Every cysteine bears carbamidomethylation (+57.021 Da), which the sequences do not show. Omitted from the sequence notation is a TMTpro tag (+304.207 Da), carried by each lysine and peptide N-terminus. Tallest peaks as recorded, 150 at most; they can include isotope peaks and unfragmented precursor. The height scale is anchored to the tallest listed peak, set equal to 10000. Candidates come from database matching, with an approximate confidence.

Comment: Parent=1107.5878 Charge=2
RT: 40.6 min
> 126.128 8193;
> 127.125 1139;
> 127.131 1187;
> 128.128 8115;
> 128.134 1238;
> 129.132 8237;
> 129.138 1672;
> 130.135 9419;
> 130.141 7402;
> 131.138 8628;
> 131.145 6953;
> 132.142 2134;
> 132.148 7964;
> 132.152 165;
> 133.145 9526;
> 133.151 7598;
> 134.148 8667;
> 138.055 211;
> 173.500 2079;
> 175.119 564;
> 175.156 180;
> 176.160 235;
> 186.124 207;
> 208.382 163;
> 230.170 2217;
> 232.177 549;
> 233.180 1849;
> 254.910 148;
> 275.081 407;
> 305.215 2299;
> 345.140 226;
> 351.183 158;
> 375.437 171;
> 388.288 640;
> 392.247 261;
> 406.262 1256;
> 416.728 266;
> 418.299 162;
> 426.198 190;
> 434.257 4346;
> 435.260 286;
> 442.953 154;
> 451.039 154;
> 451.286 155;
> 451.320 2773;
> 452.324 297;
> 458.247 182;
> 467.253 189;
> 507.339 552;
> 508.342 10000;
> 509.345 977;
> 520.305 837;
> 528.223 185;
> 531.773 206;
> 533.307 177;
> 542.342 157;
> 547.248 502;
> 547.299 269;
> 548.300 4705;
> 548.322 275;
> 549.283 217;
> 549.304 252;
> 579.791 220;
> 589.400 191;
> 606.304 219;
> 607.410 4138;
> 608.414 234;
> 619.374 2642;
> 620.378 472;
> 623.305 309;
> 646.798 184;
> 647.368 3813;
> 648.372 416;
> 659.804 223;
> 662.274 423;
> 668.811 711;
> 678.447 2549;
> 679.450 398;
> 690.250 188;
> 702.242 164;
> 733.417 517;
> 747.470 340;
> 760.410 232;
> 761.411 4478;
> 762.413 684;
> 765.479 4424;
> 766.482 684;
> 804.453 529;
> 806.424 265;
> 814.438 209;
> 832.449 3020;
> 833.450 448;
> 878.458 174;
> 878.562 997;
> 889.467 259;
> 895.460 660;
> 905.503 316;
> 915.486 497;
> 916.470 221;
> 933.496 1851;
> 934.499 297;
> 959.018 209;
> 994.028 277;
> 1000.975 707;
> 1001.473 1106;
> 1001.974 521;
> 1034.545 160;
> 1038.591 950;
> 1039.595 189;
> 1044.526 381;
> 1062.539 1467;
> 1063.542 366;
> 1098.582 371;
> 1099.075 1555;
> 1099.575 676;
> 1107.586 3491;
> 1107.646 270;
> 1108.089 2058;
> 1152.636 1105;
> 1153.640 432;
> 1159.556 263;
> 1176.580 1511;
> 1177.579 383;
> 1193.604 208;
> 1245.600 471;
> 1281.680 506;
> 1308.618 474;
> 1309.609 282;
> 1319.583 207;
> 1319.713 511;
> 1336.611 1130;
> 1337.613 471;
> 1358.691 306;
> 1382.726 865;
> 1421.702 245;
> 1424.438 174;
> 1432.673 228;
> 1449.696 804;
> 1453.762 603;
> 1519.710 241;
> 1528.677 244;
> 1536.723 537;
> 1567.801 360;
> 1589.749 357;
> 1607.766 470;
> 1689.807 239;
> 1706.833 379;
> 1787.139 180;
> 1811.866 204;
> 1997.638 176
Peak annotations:
- 451.320: y1
- 508.342: y2
- 607.410: y3
- 678.447: y4
- 765.479: y5
- 878.562: y6
- 1038.591: y7
- 1152.636: y8
- 1281.680: y9
- 1382.726: y10
- 1453.762: y11
- 1567.801: y12
- 434.257: b1
- 548.300: b2
- 647.368: b3
- 761.411: b4
- 832.449: b5
- 933.496: b6
- 1062.539: b7
- 1176.580: b8
- 1336.611: b9
- 1449.696: b10
- 1536.723: b11
- 1607.766: b12
- 1706.833: b13
- 589.400: y3-H2O
- 747.470: y5-H2O
- 814.438: b5-H2O
- 915.486: b6-H2O
- 916.470: b6-NH3
- 1044.526: b7-H2O
- 1159.556: b8-NH3
- 1319.583: b9-NH3
- 1432.673: b10-NH3
- 1519.710: b11-NH3
- 1589.749: b12-H2O
- 1689.807: b13-NH3
- 406.262: a1
- 520.305: a2
- 619.374: a3
- 733.417: a4
- 804.453: a5
- 905.503: a6
- 1034.545: a7
- 1308.618: a9
- 1421.702: a10
- 1098.582: p-H2O 2+
- 1099.075: p-NH3 2+
- 1107.586: p 2+
- 275.081: int. NC
- 345.140: int. TEN
- 305.215: cleaved tag
- 126.128: reporter
- 127.125: reporter
- 127.131: reporter
- 128.128: reporter
- 128.134: reporter
- 129.132: reporter
- 129.138: reporter
- 130.135: reporter
- 130.141: reporter
- 131.138: reporter
- 131.145: reporter
- 132.142: reporter
- 132.148: reporter
- 132.152: reporter
- 133.145: reporter
- 133.151: reporter
- 134.148: reporter
- 435.260: b1 M+1
- 452.324: y1 M+1
- 509.345: y2 M+1
- 549.304: b2 M+1
- 608.414: y3 M+1
- 620.378: a3 M+1
- 648.372: b3 M+1
- 679.450: y4 M+1
- 762.413: b4 M+1
- 766.482: y5 M+1
- 833.450: b5 M+1
- 934.499: b6 M+1
- 1039.595: y7 M+1
- 1063.542: b7 M+1
- 1099.575: p-NH3 2+ M+1
- 1108.089: p 2+ M+1
- 1153.640: y8 M+1
- 1177.579: b8 M+1
- 1337.613: b9 M+1
Top hit: ENVNATENCISAVGK
Confidence: firm
Alternative assignments: none
Mods: only the fixed ones
Theoretical neutral mass: 2213.1607 Da
Intensity explained: 89%
Bonds covered: 14 of 14
Taxon: Rattus norvegicus
Measured neutral mass: 2213.161 Da
Residues whose order the peaks leave open: none

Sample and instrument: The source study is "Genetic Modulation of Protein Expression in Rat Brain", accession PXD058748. Species: Rattus norvegicus. Sample conditions: material: whole brain. The protease used was trypsin. Which instrument and fragmentation? Orbitrap Fusion and HCD.